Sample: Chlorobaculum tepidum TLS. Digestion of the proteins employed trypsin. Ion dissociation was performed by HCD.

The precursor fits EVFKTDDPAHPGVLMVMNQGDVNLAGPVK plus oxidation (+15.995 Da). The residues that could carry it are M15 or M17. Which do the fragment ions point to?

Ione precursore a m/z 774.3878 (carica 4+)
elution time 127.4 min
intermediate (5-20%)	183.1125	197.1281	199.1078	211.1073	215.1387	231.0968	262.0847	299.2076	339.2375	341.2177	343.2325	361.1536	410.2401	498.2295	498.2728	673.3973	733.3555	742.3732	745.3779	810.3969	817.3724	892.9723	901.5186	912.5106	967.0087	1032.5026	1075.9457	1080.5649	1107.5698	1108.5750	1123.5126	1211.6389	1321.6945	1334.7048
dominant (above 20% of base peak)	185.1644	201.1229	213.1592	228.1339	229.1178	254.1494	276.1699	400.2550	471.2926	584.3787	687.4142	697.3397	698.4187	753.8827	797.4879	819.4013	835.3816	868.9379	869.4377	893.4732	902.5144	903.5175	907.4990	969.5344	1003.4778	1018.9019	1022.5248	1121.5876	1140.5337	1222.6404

Answer: M17 (EVFKTDDPAHPGVLMVM[+15.9949]NQGDVNLAGPVK). Localization to M17 is in line with b15²⁺ at 819.4013 and b16²⁺ at 868.9379; localization to M15 is not.

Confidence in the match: 98%
Peak assignments: 343.2325 [y3], 400.2550 [y4], 471.2926 [y5], 584.3787 [y6], 698.4187 [y7], 797.4879 [y8], 912.5106 [y9], 969.5344 [y10], 1211.6389 [y12], 229.1178 [b2], 835.3816 [b7], 1003.4778 [b9], 1140.5337 [b10], 697.3397 [b13²⁺], 753.8827 [b14²⁺], 819.4013 [b15²⁺], 868.9379 [b16²⁺], 1080.5649 [y11-NH3], 211.1073 [b2-H2O], 817.3724 [b7-H2O], 1123.5126 [b10-NH3], 810.3969 [b15-H2O²⁺], 201.1229 [a2], 185.1644 [int. VL-CO], 197.1281 [int. PV], 213.1592 [int. VL], 228.1339 [int. NL], 254.1494 [int. PGV], 262.0847 [int. M[+15.9949]N], 276.1699 [int. FK], 361.1536 [int. VM[+15.9949]N], 498.2728 [int. PGVLM], 869.4377 [b16²⁺ iso1]